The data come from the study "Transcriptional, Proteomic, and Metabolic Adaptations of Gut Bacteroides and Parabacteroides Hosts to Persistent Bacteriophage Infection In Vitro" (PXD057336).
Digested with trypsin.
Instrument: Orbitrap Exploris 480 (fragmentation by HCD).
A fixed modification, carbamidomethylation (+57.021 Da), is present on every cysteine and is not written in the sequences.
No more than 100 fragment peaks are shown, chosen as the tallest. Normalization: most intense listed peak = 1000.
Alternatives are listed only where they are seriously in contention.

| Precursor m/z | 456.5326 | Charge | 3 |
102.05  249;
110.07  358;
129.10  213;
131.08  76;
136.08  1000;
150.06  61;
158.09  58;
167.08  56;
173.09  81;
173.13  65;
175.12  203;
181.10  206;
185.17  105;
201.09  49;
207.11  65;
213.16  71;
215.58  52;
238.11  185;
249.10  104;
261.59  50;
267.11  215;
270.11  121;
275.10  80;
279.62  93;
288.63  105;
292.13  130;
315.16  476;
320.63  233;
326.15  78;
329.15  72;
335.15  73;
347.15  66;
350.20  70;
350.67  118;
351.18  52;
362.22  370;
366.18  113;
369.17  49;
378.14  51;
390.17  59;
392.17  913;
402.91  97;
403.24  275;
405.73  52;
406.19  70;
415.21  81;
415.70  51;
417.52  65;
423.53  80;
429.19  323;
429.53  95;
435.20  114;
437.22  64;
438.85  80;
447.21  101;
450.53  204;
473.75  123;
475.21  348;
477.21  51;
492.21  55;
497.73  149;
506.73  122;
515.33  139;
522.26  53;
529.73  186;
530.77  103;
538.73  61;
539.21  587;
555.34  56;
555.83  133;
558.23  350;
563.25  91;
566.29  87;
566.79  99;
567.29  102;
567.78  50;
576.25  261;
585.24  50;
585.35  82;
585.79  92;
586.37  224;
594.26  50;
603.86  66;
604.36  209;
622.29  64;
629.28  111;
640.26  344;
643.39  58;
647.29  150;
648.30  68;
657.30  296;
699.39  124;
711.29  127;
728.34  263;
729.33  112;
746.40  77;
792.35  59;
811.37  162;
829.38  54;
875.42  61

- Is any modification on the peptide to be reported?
  Yep: oxidation on M8.

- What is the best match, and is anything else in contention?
    YQHEVATM(ox)GCR	near certain, 99%

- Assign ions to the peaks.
    102.05 imm(E)
  110.07 imm(H)
  136.08 imm(Y)
  158.09 y1-NH3
  173.09 int. AT
  175.12 y1
  238.11 y4-CH4SO 2+
  249.10 int. HE-H2O
  261.59 y4-NH3 2+
  267.11 int. HE
  270.11 y4 2+
  275.10 b2-NH3
  288.63 y5-CH4SO 2+
  292.13 b2
  320.63 y5 2+
  329.15 b5 2+
  335.15 y2
  347.15 y6-H2O 2+
  366.18 int. HEV
  392.17 y3
  406.19 b7-H2O 2+
  429.19 b3
  435.20 precursor-CH4SO 3+
  437.22 int. HEVA
  450.53 precursor-H2O 3+
  475.21 y4-CH4SO
  506.73 y9-CH4SO 2+
  529.73 y9-H2O 2+
  538.73 y9 2+
  539.21 y4
  558.23 b4
  576.25 y5-CH4SO
  640.26 y5
  647.29 y6-CH4SO
  657.30 b5
  711.29 y6
  728.34 b6
  792.35 y7-H2O
  811.37 b7-H2O
  829.38 b7

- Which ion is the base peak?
  The peak at m/z 136.08 belongs to imm(Y), i.e. the immonium ion of tyrosine.

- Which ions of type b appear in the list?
  b2, b3, b4, b5, b6 and b7.

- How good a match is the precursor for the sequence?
  Calc. m/z 456.5325, error +0.1 ppm.